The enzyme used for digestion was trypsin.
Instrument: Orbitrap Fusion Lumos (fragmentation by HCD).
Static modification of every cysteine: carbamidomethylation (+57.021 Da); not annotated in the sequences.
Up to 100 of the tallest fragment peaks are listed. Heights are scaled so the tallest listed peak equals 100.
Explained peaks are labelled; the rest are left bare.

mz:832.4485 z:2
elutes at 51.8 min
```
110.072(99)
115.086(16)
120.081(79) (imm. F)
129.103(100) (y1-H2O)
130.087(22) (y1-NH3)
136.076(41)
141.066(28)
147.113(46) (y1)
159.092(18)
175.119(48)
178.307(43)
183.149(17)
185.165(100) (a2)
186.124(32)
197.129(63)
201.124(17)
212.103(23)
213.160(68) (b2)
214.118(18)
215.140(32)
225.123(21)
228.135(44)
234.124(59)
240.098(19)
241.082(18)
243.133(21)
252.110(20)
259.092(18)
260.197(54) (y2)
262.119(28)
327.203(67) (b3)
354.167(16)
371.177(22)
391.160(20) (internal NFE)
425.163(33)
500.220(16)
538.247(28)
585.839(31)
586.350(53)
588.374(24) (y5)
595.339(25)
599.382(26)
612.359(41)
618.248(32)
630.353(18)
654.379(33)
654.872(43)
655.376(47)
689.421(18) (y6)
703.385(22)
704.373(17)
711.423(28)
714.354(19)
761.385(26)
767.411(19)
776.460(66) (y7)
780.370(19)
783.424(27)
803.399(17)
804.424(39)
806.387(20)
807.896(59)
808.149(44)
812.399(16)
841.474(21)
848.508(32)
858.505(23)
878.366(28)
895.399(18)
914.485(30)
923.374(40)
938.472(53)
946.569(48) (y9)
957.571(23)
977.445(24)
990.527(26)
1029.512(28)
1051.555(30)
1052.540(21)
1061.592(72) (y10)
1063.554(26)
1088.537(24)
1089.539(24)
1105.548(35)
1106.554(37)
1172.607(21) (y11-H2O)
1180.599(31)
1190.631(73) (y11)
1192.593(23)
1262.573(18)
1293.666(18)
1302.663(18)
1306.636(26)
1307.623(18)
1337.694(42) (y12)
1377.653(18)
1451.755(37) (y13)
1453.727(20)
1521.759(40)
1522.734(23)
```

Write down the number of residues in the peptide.
A total of 15 residues.

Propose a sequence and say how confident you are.
VLNFEDGLSTTNIIK
Est. probability: 0.99

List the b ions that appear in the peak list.
b2 and b3.

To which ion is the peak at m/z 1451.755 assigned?
What appears at m/z 1451.755 is y13, namely the last 13 residues (NFEDGLSTTNIIK), charge 1+.

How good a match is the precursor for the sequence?
The calculated m/z is 832.4487, so the error is -0.2 ppm.

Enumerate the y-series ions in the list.
y1, y2, y5, y6, y7, y9, y10, y11, y12 and y13.